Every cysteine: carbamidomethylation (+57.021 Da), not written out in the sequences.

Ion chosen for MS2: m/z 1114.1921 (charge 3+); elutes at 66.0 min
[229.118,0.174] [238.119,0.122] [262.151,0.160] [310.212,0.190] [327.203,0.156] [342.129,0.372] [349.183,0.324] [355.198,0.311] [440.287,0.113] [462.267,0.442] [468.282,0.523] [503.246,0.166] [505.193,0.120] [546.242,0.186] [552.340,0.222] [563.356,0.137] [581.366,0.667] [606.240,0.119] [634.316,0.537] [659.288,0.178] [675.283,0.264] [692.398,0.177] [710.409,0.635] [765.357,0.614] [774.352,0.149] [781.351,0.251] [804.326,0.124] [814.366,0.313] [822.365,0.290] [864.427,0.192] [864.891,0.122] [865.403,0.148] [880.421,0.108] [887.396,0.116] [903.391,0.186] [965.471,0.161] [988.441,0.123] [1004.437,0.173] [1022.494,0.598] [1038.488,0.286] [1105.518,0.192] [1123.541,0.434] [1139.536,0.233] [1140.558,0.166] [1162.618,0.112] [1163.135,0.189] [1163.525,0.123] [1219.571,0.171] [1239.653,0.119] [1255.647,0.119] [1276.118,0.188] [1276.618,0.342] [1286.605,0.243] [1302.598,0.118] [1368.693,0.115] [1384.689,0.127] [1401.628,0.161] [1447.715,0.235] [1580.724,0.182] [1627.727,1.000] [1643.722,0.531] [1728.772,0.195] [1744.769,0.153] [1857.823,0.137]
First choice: ASPVLLEPM[Oxidation]MAVEVETPEDYTGTVMGDLSSR
Confidence: 50%
Next best: ASPVLLEPMM[Oxidation]AVEVETPEDYTGTVMGDLSSR, 45%
The fragments leave the site open.
Source protein: Elongation factor G (fusA, Q0K611)
Location: 605-635
Measured neutral mass: 3339.554 Da
Marked peaks (best match):
- 229.118: VE internal
- 238.119: b3-H2O
- 262.151: y2
- 310.212: PVL internal
- 327.203: a4
- 342.129: PED internal
- 349.183: y3
- 355.198: b4
- 440.287: a5
- 462.267: y4
- 468.282: b5
- 505.193: PEDY internal
- 546.242: PM[Oxidation]MAV internal
- 552.340: PVLLE internal
- 563.356: b6-H2O
- 581.366: b6
- 606.240: PEDYT internal
- 634.316: y6
- 675.283: PM[Oxidation]MAVE internal
- 692.398: b7-H2O
- 710.409: b7
- 765.357: y7
- 814.366: y15++
- 864.427: y8
- 864.891: y16++
- 965.471: y9
- 1022.494: y10
- 1123.541: y11
- 1255.647: b12
- 1286.605: y12
- 1384.689: b13
- 1401.628: y13
- 1627.727: y15
- 1728.772: y16
- 1857.823: y17

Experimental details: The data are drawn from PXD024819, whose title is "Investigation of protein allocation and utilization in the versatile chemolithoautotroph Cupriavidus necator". Sample from Cupriavidus necator H16. Bead-beating lysis in urea/TEAB, DTT reduction, chloroacetamide alkylation, Lys-C and trypsin digestion, SPE cleanup; nanoLC C18 (50 cm) 90 min gradient on Q Exactive HF, data-dependent top-8 acquisition, label-free. Sample conditions: strain: H16 (DSM 428); genome: GCA_000009285.2; material: whole cells; setting: chemostat steady state; medium: minimal medium, ammonium limitation (fructose carbon source); dilution rate: 0.20 per hour. For digestion, trypsin was used. The instrument in this experiment was Q Exactive HF; ions were fragmented by HCD.